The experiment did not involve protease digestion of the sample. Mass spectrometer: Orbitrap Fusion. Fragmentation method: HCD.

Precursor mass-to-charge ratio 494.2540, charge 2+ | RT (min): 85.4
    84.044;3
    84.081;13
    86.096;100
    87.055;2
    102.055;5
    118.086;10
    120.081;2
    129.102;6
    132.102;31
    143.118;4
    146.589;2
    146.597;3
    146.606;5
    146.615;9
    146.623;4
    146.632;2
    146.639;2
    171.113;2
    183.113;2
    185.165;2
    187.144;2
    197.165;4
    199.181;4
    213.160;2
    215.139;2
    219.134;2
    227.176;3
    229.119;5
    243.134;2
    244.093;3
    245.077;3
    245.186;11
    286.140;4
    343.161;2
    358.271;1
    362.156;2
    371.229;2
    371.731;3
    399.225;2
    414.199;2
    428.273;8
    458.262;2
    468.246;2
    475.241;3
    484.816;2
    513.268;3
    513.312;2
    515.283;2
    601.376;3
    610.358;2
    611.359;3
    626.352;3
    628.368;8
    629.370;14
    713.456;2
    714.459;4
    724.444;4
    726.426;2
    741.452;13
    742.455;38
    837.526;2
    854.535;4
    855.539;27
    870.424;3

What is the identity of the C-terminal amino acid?
That is valine (V).

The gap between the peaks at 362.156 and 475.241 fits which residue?
gap=113.085; residue=leucine or isoleucine (L/I); residue mass=113.084

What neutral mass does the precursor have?
In daltons, 986.493, from (m/z − 1.00728) × 2.

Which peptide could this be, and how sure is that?
GLNEVLDEV
Confidence: high
Lower-ranked matches: GELNVLDDI, very low

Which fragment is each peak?
immonium E-H2O (84.044), immonium L/I (86.096), immonium N (87.055), immonium E (102.055), y1 (118.086), a2 (143.118), b2 (171.113), y2-H2O (229.119), internal NEV (343.161), y3 (362.156), b4 (414.199), y4 (475.241), b5 (513.268), b6 (626.352), b8 (870.424)

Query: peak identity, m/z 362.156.
At m/z 362.156: y3, corresponding to the last 3 residues (DEV), charge 1+.

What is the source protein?
WD repeat-containing protein 7 (WDR7, Q9Y4E6), residues 811 to 819.

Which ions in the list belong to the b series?
b2, b4, b5, b6 and b8.

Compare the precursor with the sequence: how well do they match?
With a calculated m/z of 494.2533, the error comes to +1.4 ppm.